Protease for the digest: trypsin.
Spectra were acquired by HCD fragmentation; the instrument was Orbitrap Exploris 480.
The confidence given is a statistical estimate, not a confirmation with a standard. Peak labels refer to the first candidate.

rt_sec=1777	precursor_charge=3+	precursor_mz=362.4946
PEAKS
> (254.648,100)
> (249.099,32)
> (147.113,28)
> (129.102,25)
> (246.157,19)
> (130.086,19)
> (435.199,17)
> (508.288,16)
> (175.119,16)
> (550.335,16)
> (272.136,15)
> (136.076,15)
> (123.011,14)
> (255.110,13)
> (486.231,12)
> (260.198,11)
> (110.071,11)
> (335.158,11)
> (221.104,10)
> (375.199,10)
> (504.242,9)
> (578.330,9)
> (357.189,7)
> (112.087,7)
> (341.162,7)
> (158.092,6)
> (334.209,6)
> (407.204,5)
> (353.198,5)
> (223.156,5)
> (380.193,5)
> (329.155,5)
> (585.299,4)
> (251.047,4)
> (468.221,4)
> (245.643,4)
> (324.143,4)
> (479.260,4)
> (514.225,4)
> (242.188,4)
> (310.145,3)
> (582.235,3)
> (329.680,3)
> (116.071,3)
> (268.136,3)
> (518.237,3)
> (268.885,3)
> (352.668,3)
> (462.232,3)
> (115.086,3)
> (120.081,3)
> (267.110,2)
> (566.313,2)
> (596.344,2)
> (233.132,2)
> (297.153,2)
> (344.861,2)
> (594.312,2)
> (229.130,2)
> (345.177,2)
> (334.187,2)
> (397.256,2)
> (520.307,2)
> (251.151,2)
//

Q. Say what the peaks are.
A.
  112.087 imm. R-NH3
  136.076 imm. Y
  158.092 y1-NH3
  175.119 y1
  229.130 y2-NH3
  246.157 y2
  255.110 b2-NH3
  272.136 b2
  341.162 parent-CH4SO³⁺
  357.189 y3-H2O
  375.199 y3
  407.204 a3
  435.199 b3
  486.231 y4-H2O
  504.242 y4
  518.237 b4-CH4SO
  582.235 b4

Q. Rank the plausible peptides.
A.
1) DRYM[Oxidation]EEAR 99%

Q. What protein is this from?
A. ATPase (GQ588_05535, A0A857DIX7), residues 61 to 68.